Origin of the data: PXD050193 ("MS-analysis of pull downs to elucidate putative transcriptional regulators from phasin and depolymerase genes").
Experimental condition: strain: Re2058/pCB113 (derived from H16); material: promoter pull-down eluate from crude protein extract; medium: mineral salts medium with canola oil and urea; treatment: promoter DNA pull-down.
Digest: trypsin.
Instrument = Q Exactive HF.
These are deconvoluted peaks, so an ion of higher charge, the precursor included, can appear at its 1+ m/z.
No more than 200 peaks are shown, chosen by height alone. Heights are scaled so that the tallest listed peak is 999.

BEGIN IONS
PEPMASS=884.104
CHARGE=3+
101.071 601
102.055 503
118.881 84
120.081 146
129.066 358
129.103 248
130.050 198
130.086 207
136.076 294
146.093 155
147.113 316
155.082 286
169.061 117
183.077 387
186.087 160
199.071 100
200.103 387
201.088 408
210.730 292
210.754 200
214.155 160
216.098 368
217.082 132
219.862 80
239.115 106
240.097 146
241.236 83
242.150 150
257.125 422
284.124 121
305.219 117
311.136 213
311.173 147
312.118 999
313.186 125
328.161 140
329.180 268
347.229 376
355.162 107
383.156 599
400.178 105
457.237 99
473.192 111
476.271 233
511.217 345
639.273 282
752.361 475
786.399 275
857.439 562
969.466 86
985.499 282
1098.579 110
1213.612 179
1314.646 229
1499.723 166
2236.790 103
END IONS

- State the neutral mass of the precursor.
  2649.290 Da, which is the difference m/z − 1.00728 multiplied by 3.

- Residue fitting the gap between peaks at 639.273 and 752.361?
  The spacing comes out at 113.088. That corresponds to leucine or isoleucine (L/I), residue mass 113.084.

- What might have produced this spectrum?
  [Gln->pyro-Glu]-QAEAQQLSQLAGQTDLQAFYESLK
Reliability: secure, 99%

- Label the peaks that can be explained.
  101.07 = immonium Q, 102.06 = immonium E, 120.08 = immonium F, 129.07 = int. AG, 129.10 = y1-H2O, 130.09 = y1-NH3, 136.08 = immonium Y, 147.11 = y1, 155.08 = a2, 183.08 = b2, 186.09 = int. GQ, 199.07 = int. TD-H2O, 200.10 = int. AQ, 201.09 = int. AE, 214.16 = int. QL-CO, 216.10 = int. SQ, 217.08 = int. TD, 242.15 = int. QL, 257.13 = int. QQ, 284.12 = a3, 311.14 = int. FY, 311.17 = int. QLS-H2O, 312.12 = b3, 313.19 = int. QLA, 328.16 = int. AQQ, 329.18 = int. QLS, 347.23 = y3, 355.16 = a4, 383.16 = b4, 457.24 = int. QQLS, 476.27 = y4, 511.22 = b5, 639.27 = b6, 752.36 = b7, 786.40 = y6, 857.44 = y7, 985.50 = y8, 1098.58 = y9, 1213.61 = y10, 1314.65 = y11, 1499.72 = y13

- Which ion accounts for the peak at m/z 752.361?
  m/z 752.361 is b7: the first 7 residues (QAEAQQL), charge 1+.

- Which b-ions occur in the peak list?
  b2, b3, b4, b5, b6 and b7.

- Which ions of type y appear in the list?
  y1, y3, y4, y6, y7, y8, y9, y10, y11 and y13.